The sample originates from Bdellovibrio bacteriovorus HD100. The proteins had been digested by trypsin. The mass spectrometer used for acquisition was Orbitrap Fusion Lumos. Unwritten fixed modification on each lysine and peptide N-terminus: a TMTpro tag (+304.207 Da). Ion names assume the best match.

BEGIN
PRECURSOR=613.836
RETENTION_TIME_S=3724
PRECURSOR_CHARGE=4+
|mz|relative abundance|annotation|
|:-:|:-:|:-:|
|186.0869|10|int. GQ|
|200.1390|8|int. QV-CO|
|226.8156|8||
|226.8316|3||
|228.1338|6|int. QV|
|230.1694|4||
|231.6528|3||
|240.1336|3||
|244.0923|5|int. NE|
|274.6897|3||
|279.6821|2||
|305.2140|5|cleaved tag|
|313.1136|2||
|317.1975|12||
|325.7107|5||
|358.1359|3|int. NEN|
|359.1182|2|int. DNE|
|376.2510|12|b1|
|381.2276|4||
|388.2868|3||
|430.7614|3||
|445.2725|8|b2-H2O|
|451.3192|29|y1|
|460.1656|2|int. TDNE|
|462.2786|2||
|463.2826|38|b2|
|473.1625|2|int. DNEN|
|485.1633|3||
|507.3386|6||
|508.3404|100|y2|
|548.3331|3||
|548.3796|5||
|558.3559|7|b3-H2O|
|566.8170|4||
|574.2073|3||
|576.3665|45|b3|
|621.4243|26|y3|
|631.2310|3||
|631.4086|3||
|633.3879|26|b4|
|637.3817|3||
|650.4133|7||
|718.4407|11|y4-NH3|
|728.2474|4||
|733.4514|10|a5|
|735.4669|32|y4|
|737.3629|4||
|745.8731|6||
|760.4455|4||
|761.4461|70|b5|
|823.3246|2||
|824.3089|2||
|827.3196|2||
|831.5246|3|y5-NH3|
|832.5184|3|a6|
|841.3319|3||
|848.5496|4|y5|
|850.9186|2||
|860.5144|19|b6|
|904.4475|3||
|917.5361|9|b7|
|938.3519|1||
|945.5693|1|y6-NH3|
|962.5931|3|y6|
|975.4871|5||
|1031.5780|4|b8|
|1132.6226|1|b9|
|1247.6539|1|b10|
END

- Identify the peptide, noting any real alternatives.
  ASIGQVGNTDNENINLGK
Probability: 99%

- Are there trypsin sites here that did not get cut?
  Zero.

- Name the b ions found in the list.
  b1, b2, b3, b4, b5, b6, b7, b8, b9 and b10.

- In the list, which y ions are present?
  y1, y2, y3, y4, y5 and y6.

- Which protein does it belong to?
  Large ribosomal subunit protein uL2 (rplB, Q6MJ17), residues 190 to 207.